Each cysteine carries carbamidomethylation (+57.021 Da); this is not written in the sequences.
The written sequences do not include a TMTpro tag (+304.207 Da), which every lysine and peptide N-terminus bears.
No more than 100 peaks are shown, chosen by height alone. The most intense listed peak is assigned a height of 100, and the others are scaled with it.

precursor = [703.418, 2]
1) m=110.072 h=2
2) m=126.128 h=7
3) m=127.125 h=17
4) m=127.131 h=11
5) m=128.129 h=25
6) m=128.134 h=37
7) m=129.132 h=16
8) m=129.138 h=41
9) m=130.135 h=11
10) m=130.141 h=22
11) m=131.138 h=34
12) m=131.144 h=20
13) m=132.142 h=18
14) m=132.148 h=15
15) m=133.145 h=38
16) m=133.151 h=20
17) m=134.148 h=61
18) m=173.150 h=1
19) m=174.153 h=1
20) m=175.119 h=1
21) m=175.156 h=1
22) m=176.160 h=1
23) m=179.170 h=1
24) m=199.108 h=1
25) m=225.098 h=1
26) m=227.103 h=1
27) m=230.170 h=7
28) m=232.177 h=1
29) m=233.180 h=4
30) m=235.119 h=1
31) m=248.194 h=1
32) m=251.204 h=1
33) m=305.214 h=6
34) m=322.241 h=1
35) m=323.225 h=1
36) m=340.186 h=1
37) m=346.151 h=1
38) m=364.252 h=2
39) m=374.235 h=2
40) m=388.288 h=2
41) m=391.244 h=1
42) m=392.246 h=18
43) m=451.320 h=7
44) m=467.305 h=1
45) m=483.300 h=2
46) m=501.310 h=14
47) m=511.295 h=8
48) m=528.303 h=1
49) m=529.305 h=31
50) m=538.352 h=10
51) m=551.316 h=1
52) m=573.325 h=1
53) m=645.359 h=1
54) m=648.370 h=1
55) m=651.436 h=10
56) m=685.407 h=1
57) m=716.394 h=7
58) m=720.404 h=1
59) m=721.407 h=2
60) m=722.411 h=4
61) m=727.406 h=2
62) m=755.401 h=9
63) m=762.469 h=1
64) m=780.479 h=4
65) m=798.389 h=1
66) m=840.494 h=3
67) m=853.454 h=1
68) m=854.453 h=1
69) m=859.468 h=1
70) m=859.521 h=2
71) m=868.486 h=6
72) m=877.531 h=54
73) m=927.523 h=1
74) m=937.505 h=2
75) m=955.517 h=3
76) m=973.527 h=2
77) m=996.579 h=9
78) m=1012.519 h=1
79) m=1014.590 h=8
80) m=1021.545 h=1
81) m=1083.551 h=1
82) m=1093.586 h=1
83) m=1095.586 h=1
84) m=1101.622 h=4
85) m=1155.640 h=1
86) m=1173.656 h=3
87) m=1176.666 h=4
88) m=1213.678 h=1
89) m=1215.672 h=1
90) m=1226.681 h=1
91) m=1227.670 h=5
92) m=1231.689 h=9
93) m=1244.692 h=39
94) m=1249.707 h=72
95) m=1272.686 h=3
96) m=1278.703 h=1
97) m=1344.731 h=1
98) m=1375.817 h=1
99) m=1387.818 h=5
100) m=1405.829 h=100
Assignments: 110.072 -> imm. H, 126.128 -> tag reporter, 127.125 -> tag reporter, 127.131 -> tag reporter, 128.129 -> tag reporter, 128.134 -> tag reporter, 129.132 -> tag reporter, 129.138 -> tag reporter, 130.135 -> tag reporter, 130.141 -> tag reporter, 131.138 -> tag reporter, 131.144 -> tag reporter, 132.142 -> tag reporter, 132.148 -> tag reporter, 133.145 -> tag reporter, 133.151 -> tag reporter, 134.148 -> tag reporter, 199.108 -> int(PE-CO), 227.103 -> int(PE), 235.119 -> int(HP), 305.214 -> whole tag, 340.186 -> int(PEL), 364.252 -> a(1), 392.246 -> b(1), 451.320 -> y(1), 501.310 -> a(2), 511.295 -> b(2)-H2O, 529.305 -> b(2), 538.352 -> y(2), 651.436 -> y(3), 727.406 -> a(4), 755.401 -> b(4), 762.469 -> y(4)-H2O, 780.479 -> y(4), 840.494 -> a(5), 859.521 -> y(5)-H2O, 868.486 -> b(5), 877.531 -> y(5), 927.523 -> a(6), 937.505 -> b(6)-H2O, 955.517 -> b(6), 996.579 -> y(6)-H2O, 1014.590 -> y(6), 1405.829 -> parent
Top hit: SHPELSK (99%)
PTMs: only the fixed ones
Formula: C50[13C]14H106N12[15N]4O18
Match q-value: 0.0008
Measured neutral mass: 1404.821 Da

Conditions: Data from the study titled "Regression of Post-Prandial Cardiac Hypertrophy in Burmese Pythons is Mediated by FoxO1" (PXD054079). The origin of the sample is Python bivittatus. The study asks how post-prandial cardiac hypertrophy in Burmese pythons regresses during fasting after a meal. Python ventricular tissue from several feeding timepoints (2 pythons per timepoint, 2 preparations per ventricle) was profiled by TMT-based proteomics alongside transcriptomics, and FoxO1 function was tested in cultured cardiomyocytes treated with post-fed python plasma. Sample conditions: material: heart ventricle tissue; mixed: pooled feeding timepoints (TMT multiplex). The digest was prepared with trypsin. MS/MS acquired on Q Exactive HF-X. Fragments with a clear isotope pattern were recalculated as singly charged ions.